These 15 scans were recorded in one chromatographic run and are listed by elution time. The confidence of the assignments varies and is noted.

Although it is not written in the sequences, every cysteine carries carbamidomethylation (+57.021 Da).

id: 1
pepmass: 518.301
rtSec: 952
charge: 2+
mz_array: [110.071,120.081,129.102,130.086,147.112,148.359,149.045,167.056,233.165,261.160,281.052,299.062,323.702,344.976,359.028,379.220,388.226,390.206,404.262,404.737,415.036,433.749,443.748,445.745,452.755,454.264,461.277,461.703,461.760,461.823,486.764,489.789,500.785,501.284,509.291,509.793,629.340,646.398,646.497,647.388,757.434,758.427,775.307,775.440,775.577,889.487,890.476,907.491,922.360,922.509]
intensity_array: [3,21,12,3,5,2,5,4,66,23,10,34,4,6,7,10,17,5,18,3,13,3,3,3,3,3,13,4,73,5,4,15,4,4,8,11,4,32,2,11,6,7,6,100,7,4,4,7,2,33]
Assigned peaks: y1 (147.112), y3 (404.262), y4 (646.398), y4++ (323.702), y5 (775.440), y5++ (388.226), y6 (922.509), y6++ (461.760), b2 (261.160), b3 (390.206), b6 (889.487), y1-H2O (129.102), y1-NH3 (130.086), y5-H2O (757.434), y5-H2O++ (379.220), y6-H2O++ (452.755), a2 (233.165), precursor-H2O++ (509.291), F immonium (120.081)
Rank 1: LFEK[+114.0429]TRK
Confidence: fairly confident, 95%
PTMs: a diglycine remnant of ubiquitin on K4
Matched intensity: 68%
Bonds covered: 5 of 6
Organism: Mus musculus
Order not fixed by the main ion series: T5-R6

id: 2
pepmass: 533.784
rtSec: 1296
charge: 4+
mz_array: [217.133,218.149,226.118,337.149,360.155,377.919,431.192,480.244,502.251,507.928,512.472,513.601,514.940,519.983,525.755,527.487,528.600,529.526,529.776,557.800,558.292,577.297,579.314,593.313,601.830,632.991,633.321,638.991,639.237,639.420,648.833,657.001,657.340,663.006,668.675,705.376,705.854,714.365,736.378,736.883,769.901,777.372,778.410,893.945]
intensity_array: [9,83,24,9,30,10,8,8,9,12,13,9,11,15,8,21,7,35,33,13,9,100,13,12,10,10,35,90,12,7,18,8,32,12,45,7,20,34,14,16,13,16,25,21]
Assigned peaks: y2 (218.149), y4 (480.244), y5 (577.297), b8++ (557.800), b9++ (593.313), b10++ (657.340), b11++ (714.365), b12++ (778.410), b15+++ (638.991), b10-NH3++ (648.833), b11-NH3++ (705.854), b12-NH3++ (769.901), precursor-NH3++++ (529.526), internal PFD (360.155), internal PFDA (431.192), precursor-NH3++++ iso1 (529.776)
Rank 1: K[+114.0429]SEKERIEAQNKPFDAK
Confidence: leaning, 80%
Runners-up: KSEK[+114.0429]ERIEAQNKPFDAK, doubtful, 10%

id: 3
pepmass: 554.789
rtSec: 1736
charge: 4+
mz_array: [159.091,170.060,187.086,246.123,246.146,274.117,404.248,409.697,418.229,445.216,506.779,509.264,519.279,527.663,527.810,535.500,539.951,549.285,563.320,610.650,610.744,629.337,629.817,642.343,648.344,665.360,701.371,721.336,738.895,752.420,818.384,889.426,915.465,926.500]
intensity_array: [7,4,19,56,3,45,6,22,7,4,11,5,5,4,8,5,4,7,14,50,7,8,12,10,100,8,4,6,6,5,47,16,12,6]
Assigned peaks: y4 (404.248), y5 (519.279), y7 (721.336), y8 (818.384), y8++ (409.697), y9 (889.426), y9++ (445.216), y10++ (509.264), y13++ (629.817), y17++ (915.465), y17+++ (610.650), y18+++ (648.344), b2 (274.117), a2 (246.123), internal WLSK[+114.0429] (629.337), W immonium (159.091)
Rank 1: SWLSK[+114.0429]NKGPSKAPSDDGSLK
Confidence: tentative, 60%
Runners-up: SWLSKNK[+114.0429]GPSKAPSDDGSLK, doubtful, 30%
Organism: Mus musculus

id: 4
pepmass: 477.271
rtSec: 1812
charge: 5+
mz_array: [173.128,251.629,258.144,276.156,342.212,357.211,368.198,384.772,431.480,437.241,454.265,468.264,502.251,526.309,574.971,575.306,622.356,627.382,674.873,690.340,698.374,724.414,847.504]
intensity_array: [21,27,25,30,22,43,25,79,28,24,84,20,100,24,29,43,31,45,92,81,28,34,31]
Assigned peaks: y2 (276.156), y4 (502.251), y4++ (251.629), y6 (698.374), y9++ (526.309), y12++ (674.873), y13++ (724.414), b3 (357.211), b4 (454.265), b6 (622.356), b8++ (468.264), y2-H2O (258.144), b4-NH3 (437.241), internal K[+114.0429]V (342.212)
Rank 1: KVEPPAAK[+114.0429]VPEAPKKPVPEEK
Confidence: fairly confident, 90%
PTMs: a diglycine remnant of ubiquitin on K8
Matched intensity: 60%
Bonds covered: 9 of 20
Organism: Mus musculus
Order not fixed by the main ion series: K1-E3, P5-A6, A7-K8, P10-A12, P13-K15, P16-V17, P18-E19, E20-K21

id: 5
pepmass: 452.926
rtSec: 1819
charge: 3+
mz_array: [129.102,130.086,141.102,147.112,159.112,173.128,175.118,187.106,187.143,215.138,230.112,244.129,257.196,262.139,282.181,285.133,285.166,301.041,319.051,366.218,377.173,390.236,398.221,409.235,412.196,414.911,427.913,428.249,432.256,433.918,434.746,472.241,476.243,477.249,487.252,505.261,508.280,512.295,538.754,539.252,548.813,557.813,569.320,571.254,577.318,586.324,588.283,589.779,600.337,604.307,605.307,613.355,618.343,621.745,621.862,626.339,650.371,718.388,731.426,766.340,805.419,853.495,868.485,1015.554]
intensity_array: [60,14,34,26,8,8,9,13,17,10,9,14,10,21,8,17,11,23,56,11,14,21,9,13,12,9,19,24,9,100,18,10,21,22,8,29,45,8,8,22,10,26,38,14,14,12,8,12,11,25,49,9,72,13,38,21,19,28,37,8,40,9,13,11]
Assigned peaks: y1 (147.112), y2 (262.139), y3 (390.236), y4 (505.261), y5 (618.343), y6 (731.426), y6++ (366.218), y7 (868.485), y7++ (434.746), y8 (1015.554), y8++ (508.280), y9++ (557.813), b4 (626.339), y1-H2O (129.102), y1-NH3 (130.086), y2-H2O (244.129), y3-NH3++ (187.106), y4-H2O (487.252), y5-H2O (600.337), y9-H2O++ (548.813), internal LDKD (472.241)
Rank 1: K[+114.0429]VFHILDKDK
Confidence: confident, 99%
PTMs: a diglycine remnant of ubiquitin on K1
Matched intensity: 37%
Bonds covered: 9 of 9
Organism: Mus musculus
Order not fixed by the main ion series: none

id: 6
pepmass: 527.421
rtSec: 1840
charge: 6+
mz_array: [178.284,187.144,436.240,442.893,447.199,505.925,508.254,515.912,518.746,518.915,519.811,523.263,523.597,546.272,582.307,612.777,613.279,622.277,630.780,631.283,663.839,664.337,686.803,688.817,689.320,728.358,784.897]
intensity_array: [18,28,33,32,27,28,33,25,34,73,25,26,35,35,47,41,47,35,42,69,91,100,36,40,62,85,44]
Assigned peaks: y4 (436.240), y10++ (582.307), y11++ (663.839), y11+++ (442.893), y12++ (728.358), y13++ (784.897), y13+++ (523.597), b11++ (631.283), b4-H2O (447.199), b5-H2O (546.272), b11-H2O++ (622.277), b12-NH3++ (686.803), y11++ iso1 (664.337)
Rank 1: EPTHVEESHSQQTTLEYGYKEHISTTK
Confidence: tentative, 60%

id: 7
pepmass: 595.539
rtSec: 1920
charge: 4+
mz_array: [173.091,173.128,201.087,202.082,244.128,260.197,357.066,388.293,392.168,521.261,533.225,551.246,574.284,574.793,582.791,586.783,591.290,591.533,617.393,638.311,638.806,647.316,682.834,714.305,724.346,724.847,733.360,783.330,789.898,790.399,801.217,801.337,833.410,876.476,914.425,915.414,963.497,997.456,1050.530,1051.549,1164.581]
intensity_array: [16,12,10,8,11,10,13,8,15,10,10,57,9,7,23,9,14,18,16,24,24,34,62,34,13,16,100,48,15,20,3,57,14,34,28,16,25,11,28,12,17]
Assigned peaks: y2 (260.197), y3 (388.293), y5 (617.393), y8 (876.476), y9 (963.497), y10 (1050.530), y11 (1164.581), y11++ (582.791), y12++ (647.316), y13++ (682.834), y14++ (733.360), y15++ (789.898), y16++ (833.410), b2 (244.128), b5 (551.246), b6 (714.305), b7 (801.337), b8 (914.425), y11-NH3++ (574.284), y12-H2O++ (638.311), y12-NH3++ (638.806), y14-H2O++ (724.346), y14-NH3++ (724.847), b5-H2O (533.225), b7-H2O (783.330), b7-H2O++ (392.168), b9-H2O (997.456), precursor-NH3++++ (591.290), internal TA (173.091), internal AE (201.087), internal NS (202.082), y15++ iso1 (790.399)
Rank 1: KDSGYYSLTAENSSGSDTQKIK
Confidence: confident, 99%
PTMs: none
Matched intensity: 89%
Bonds covered: 14 of 21
Organism: Mus musculus
Order not fixed by the main ion series: K1-D2, S3-Y5, G15-D17, T18-Q19, I21-K22

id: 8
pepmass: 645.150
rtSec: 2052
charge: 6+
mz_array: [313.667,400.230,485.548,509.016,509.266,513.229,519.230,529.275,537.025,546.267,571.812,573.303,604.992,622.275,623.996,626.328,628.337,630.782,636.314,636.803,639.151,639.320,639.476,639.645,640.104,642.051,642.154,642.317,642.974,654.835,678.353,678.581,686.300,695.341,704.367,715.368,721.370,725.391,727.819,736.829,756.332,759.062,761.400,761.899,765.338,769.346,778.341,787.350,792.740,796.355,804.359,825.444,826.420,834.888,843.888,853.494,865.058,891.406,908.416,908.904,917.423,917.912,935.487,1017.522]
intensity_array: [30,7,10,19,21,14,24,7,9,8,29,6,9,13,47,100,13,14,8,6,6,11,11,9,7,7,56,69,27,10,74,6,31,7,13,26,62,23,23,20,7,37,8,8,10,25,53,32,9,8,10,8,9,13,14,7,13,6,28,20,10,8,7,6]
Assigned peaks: y3 (400.230), y4 (529.275), y5 (626.328), y5++ (313.667), y6 (725.391), y7 (853.494), y10++ (571.812), y13++ (761.400), y14++ (825.444), y15+++ (604.992), y16++ (935.487), y16+++ (623.996), y17+++ (678.353), y18+++ (721.370), y19+++ (759.062), y20+++ (792.740), y21+++ (826.420), b14++ (796.355), b16++ (917.423), b5-H2O (546.267), b7-H2O (804.359), b11-H2O++ (622.275), b12-H2O++ (686.300), b13-H2O++ (736.829), b14-H2O++ (787.350), b15-H2O++ (843.888), b16-H2O++ (908.416), b16-NH3++ (908.904), precursor-H2O^6 (642.154), precursor-NH3^6 (642.317), y13++ iso1 (761.899)
Rank 1: EPTHVEESHSQQTTLEYGYKEHISTTKVPEQPR
Confidence: fairly confident, 90%
PTMs: none
Matched intensity: 64%
Bonds covered: 15 of 32
Organism: Mus musculus
Order not fixed by the main ion series: E1-Q12, E21-I23, S24-T26, Q31-R33

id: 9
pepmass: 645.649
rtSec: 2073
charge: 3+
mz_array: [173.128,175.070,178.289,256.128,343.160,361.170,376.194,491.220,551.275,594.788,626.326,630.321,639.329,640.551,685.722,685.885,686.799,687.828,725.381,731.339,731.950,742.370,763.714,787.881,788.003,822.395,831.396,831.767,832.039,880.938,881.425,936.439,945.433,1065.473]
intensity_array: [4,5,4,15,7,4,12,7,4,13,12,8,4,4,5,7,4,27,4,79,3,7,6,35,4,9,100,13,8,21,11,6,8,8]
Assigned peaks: y4 (376.194), y5 (491.220), y8 (945.433), y9++ (551.275), y10++ (594.788), y11++ (687.828), y12++ (731.339), y13++ (787.881), y14++ (831.396), y15++ (880.938), b2 (175.070), b4 (361.170), y14-H2O++ (822.395), b3-H2O (256.128), b4-H2O (343.160)
Rank 1: SSVSLSWSRPK[+114.0429]DDGGSR
Confidence: confident, 99%
PTMs: a diglycine remnant of ubiquitin on K11
Matched intensity: 74%
Bonds covered: 10 of 16
Organism: Mus musculus
Order not fixed by the main ion series: P10-D12, G14-R17

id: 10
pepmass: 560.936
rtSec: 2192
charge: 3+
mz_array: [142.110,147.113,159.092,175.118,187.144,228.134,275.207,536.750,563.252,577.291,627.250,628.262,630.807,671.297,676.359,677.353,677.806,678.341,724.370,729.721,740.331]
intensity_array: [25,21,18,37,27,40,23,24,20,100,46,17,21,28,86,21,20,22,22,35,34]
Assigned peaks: y1 (147.113), y5 (627.250), y6 (740.331), y10++ (677.806), b2 (228.134), y5-CH4SO (563.252)
Rank 1: LNVK[+114.0429]NEELDAM[+15.9949]M[+15.9949]K
Confidence: fairly confident, 90%
PTMs: a diglycine remnant of ubiquitin on K4, oxidation on M11 and oxidation on M12
Matched intensity: 26%
Bonds covered: 5 of 12
Order not fixed by the main ion series: L1-N2, K4-E7, D9-M12

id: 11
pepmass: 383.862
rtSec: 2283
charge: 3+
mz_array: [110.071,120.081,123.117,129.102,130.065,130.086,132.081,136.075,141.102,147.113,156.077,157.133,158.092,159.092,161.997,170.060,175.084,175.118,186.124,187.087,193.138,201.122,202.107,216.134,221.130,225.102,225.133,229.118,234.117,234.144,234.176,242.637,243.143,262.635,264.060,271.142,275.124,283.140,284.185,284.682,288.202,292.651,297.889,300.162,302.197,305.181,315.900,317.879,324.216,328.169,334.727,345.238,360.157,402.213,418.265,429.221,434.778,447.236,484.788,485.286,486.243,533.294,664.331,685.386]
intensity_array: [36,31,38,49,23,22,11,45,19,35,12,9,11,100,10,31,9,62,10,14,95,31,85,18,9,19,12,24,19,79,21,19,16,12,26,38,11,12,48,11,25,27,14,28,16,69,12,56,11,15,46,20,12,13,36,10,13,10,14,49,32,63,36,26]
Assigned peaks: y1 (147.113), y2 (234.144), y3 (305.181), y4 (418.265), y5 (533.294), y6 (664.331), b2 (300.162), b3 (486.243), y1-H2O (129.102), y1-NH3 (130.086), y2-H2O (216.134), y4-NH3++ (201.122), b2-NH3 (283.140), internal MDL (360.157), W immonium (159.092)
Rank 1: GK[+114.0429]WMDLASK
Confidence: confident, 99%
PTMs: a diglycine remnant of ubiquitin on K2
Matched intensity: 34%
Bonds covered: 7 of 8
Organism: Mus musculus
Order not fixed by the main ion series: G1-K2

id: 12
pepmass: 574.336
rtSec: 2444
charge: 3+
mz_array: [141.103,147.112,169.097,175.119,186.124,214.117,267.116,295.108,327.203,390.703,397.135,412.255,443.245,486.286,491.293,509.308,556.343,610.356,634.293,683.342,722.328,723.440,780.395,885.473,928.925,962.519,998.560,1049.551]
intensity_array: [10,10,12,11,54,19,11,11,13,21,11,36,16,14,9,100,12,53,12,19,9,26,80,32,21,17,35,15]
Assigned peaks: y1 (147.112), y4 (412.255), y5 (509.308), y6 (610.356), y7 (723.440), b8 (885.473), b8++ (443.245), b9 (998.560), internal PA-CO (141.103), internal PA (169.097), internal GK (186.124)
Rank 1: GSK[+114.0429]GKLEAIITPPPAK
Confidence: tentative, 50%
Runners-up: GSKGK[+114.0429]LEAIITPPPAK, tentative, 40%
Organism: Mus musculus

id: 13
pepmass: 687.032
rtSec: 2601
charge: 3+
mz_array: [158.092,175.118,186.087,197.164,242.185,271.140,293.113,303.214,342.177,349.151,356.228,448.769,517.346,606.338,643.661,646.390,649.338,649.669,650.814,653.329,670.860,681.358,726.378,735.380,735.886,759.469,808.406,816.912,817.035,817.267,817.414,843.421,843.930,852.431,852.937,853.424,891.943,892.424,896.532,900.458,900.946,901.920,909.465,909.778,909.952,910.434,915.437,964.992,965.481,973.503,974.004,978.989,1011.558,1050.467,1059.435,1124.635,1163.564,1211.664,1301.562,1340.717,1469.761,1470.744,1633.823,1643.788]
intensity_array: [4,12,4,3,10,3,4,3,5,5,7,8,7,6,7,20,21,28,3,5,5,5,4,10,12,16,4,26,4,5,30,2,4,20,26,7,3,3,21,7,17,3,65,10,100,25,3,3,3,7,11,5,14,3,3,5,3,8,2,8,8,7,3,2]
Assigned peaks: y1 (175.118), y2 (303.214), y4 (517.346), y5 (646.390), y6 (759.469), y7 (896.532), y7++ (448.769), y8 (1011.558), y9 (1124.635), y10 (1211.664), y10++ (606.338), y11 (1340.717), y11++ (670.860), y12 (1469.761), y12++ (735.380), y13++ (816.912), y14++ (852.431), y15++ (909.465), y16++ (973.503), y16+++ (649.338), b2 (242.185), b3 (356.228), b10 (1163.564), b11++ (650.814), b14 (1643.788), y1-NH3 (158.092), y12-H2O++ (726.378), y13-NH3++ (808.406), y14-H2O++ (843.421), y14-NH3++ (843.930), y15-H2O++ (900.458), y15-NH3++ (900.946), y16-NH3++ (964.992), precursor-NH3+++ (681.358), internal NA (186.087), internal YE (293.113), internal NAY (349.151), y16+++ iso1 (649.669), y12++ iso1 (735.886), y13++ iso1 (817.414), y14++ iso1 (852.937), y16++ iso1 (974.004)
Rank 1: IKNAYEESLDHLETLKR
Confidence: confident, 99%
PTMs: none
Matched intensity: 70%
Bonds covered: 16 of 16
Organism: Mus musculus
Order not fixed by the main ion series: none

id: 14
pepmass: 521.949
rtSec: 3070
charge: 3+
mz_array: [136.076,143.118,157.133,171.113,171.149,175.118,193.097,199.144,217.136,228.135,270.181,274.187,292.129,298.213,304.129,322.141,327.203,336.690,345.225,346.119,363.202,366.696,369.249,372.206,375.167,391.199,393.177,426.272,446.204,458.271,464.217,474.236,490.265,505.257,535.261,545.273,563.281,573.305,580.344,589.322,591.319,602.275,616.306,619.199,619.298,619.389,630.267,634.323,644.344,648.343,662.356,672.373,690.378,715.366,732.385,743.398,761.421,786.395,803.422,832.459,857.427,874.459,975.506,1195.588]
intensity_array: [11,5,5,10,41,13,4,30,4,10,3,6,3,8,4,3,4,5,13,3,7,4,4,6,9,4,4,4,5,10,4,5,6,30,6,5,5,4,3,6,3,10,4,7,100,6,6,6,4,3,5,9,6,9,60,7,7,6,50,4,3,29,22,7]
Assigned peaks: y1 (175.118), y2 (274.187), y3 (345.225), y4 (505.257), y5 (619.298), y6 (732.385), y6++ (366.696), y7 (803.422), y8 (874.459), y9 (975.506), y11 (1195.588), b2 (199.144), b3 (298.213), b4 (369.249), b5 (426.272), b7 (690.378), b8 (761.421), b9 (832.459), y5-NH3 (602.275), y7-NH3 (786.395), y8-NH3 (857.427), b7-H2O (672.373), a2 (171.149), internal VA-CO (143.118), internal VA (171.113), internal LN (228.135), internal VVA (270.181), internal AGY (292.129), internal GYT-H2O (304.129), internal GYT (322.141), internal VVAG (327.203), internal NCA (346.119), internal VAGY (391.199), internal AGYT (393.177), Y immonium (136.076)
Rank 1: VVVAGYTAALNCAVR
Confidence: confident, 99%
PTMs: only the fixed ones
Matched intensity: 77%
Bonds covered: 13 of 14
Organism: Mus musculus
Order not fixed by the main ion series: none

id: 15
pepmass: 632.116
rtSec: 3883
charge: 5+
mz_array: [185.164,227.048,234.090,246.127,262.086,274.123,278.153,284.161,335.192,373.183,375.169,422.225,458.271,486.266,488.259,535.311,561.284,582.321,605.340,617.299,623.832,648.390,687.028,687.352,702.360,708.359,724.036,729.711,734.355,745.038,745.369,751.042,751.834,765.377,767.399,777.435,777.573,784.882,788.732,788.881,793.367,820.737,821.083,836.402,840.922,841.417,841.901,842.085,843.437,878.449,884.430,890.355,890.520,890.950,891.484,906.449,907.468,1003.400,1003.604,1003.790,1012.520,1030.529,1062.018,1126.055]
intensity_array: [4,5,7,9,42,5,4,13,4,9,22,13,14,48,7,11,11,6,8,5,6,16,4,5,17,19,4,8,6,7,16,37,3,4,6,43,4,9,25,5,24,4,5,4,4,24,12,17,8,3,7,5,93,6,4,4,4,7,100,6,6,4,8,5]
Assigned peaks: y2 (278.153), y4 (561.284), y6 (884.430), y7 (1012.520), y16++ (1062.018), y16+++ (708.359), y17++ (1126.055), y17+++ (751.042), y18+++ (788.732), y19+++ (842.085), b3 (373.183), b4 (486.266), b6 (793.367), b7 (906.449), a4 (458.271), a7 (878.449)
Rank 1: RESIFCIQYNVRAFM[+15.9949]NVKHWPWMK
Confidence: fairly confident, 90%
PTMs: oxidation on M15
Matched intensity: 28%
Bonds covered: 10 of 23
Order not fixed by the main ion series: R1-S3, Y9-V17, H19-W20, P21-W22, M23-K24
Apparently also in the isolation window: TCILEILSSTK, charge 2, m/z 632.84; its peaks: b2 (262.086), y3 (335.192), b3 (375.169), y4 (422.225), y5 (535.311), b5 (617.299), y6 (648.390), y7 (777.435), y8 (890.520), y9 (1003.604)

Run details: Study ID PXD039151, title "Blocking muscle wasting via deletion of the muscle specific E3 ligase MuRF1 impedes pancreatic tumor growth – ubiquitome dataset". Biological source: Mus musculus. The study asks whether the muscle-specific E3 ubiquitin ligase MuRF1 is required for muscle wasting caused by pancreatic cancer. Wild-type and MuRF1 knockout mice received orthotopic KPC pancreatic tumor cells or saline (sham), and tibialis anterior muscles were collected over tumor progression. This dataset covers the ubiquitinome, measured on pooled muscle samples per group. The sample: material: tibialis anterior muscle (pooled); extract: diGly (K-ε-GG) ubiquitin remnant peptide enrichment. Cleaved with trypsin. Instrument used: Orbitrap Fusion Lumos. Fragmentation used: HCD.